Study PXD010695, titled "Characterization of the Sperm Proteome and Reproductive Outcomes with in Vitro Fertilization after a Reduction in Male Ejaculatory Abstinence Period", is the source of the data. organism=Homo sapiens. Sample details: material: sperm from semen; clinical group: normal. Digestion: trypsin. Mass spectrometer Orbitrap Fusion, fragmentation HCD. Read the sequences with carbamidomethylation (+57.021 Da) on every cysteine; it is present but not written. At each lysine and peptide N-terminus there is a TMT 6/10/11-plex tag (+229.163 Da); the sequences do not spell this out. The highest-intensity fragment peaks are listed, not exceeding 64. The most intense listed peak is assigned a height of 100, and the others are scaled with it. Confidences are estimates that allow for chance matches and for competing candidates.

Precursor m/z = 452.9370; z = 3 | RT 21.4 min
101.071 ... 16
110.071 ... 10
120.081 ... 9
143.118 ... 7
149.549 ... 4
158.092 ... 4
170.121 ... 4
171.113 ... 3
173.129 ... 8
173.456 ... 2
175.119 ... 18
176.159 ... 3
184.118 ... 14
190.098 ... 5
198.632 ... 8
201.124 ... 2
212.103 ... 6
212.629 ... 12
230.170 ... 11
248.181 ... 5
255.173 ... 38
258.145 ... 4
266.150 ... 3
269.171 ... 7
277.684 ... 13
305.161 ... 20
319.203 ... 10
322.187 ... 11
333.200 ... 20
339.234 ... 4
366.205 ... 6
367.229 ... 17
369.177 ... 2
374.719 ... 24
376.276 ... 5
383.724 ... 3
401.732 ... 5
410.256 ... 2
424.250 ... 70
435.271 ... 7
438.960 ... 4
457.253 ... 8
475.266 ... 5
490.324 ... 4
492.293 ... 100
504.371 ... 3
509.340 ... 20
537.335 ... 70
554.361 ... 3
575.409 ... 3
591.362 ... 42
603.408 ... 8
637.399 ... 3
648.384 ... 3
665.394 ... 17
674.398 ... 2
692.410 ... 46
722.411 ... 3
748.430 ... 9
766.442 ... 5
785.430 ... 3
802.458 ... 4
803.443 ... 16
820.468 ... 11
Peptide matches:
1) HGLQTVGIFR: 99%
PTMs: only the fixed ones; Matched intensity: 81%; Bonds covered: 9 of 9; Protein: Rho GTPase-activating protein 6 (ARHGAP6, O43182); Location: 424-433; Order not shown by the fragments: none
Peaks accounted for: 492.29 (y4), 537.34 (b3), 424.25 (b2), 692.41 (y6), 591.36 (y5), 374.72 (b5-H2O^2+), 509.34 (a3), 305.16 (y2-NH3), 333.20 (b4^2+), 175.12 (y1), 665.39 (b4), 367.23 (b1), 803.44 (y7-NH3), 101.07 (immonium Q), 184.12 (b1^2+), 212.63 (b2^2+), 820.47 (y7), 230.17 (intact tag), 322.19 (y2), 110.07 (immonium H), 120.08 (immonium F), 748.43 (b5-H2O), 173.13 (internal TV-CO), 435.27 (y3), 143.12 (internal GL-CO), 269.17 (b3^2+), 475.27 (y4-NH3), 401.73 (y7-H2O^2+), 766.44 (b5), 339.23 (a1), 158.09 (y1-NH3), 258.15 (internal TVG), 802.46 (y7-H2O), 383.72 (b5^2+), 171.11 (internal GL), 637.40 (a4), 201.12 (internal TV), 674.40 (y6-H2O)